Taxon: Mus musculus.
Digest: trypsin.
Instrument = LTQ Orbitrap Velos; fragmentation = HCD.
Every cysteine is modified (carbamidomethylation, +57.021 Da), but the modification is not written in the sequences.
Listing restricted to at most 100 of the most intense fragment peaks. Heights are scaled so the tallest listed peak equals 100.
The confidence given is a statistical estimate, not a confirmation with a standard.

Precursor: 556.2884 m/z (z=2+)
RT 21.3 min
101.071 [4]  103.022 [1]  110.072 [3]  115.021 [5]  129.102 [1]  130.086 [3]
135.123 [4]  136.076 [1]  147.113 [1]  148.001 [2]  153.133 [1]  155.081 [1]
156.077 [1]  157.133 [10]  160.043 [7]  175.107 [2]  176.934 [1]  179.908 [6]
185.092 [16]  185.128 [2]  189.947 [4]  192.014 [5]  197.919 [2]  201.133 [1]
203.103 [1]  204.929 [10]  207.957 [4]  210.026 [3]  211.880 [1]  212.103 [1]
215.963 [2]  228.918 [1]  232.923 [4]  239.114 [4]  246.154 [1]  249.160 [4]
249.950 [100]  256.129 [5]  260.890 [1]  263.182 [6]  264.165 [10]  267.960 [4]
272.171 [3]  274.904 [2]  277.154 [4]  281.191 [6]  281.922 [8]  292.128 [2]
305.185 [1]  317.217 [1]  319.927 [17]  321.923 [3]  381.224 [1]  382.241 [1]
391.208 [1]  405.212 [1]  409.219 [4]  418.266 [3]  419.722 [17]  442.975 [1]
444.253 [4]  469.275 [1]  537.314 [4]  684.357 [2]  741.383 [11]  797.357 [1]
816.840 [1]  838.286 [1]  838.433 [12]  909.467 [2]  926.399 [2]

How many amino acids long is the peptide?
Number of residues: 13.

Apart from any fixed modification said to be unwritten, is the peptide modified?
Yes. Modification entry: a heavy SILAC label on K13.

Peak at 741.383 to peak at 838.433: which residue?
The residue matching the gap of 97.050 is proline (P), residue mass 97.053.

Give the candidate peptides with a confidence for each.
TTAPGGSASAGTK(+6)
Certainty: 0.99

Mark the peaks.
153.13 (y1); 382.24 (y4); 469.28 (y5); 684.36 (y8); 741.38 (y9); 838.43 (y10); 419.72 (y10++); 909.47 (y11); 203.10 (b2); 135.12 (y1-H2O); 185.09 (b2-H2O); 256.13 (b3-H2O); 175.11 (a2)

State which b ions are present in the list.
b2.

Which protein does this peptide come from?
Cytoskeleton-associated protein 5 (Ckap5, A2AGT5), residues 560 to 572.

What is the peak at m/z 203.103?
The signal at m/z 203.103 corresponds to b2, namely the first 2 residues (TT), charge 1+.